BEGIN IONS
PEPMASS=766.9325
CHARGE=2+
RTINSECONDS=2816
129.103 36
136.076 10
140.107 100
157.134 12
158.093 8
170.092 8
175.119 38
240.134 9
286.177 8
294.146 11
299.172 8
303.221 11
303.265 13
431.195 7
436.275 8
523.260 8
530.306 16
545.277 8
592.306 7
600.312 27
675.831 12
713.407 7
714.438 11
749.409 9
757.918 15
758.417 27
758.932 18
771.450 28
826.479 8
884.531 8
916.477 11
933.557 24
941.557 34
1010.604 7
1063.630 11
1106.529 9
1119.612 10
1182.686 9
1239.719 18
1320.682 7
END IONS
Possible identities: {"LGSRADLIK[Propionyl]QYGR": "90%"}
Molecular formula: C67H113N21O20
Theoretical neutral mass: 1531.8471 Da
Intensity explained: 31%
Cleavages seen: 6 of 12
From protein: Inactive hydroxysteroid dehydrogenase-like protein 1 (HSDL1, Q3SXM5)
Protein positions: 56-68
Organism: Homo sapiens
Stretches of unproven order: L1-R4, A5-D6, Q10-G12
Assigned peaks:
Imm-Y 136.076
y1-NH3 158.093
y1 175.119
b3-H2O 240.134
y4 523.260
b6 600.312
b7 713.407
prec-H2O 2+ 757.918
prec-NH3 2+ 758.417
b8 826.479
y7 933.557
b9 1010.604
y9 1119.612

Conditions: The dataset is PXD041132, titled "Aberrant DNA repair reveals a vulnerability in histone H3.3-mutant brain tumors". This sample is of Homo sapiens origin. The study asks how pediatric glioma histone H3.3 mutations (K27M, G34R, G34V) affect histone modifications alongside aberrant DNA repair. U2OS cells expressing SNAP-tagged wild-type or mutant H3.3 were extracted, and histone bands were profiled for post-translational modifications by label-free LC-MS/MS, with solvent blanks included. The sample: strain: U2OS; material: cells (histone gel bands from total extract). The protease used was trypsin. The mass spectrometer used was Q Exactive HF, with HCD as the fragmentation method.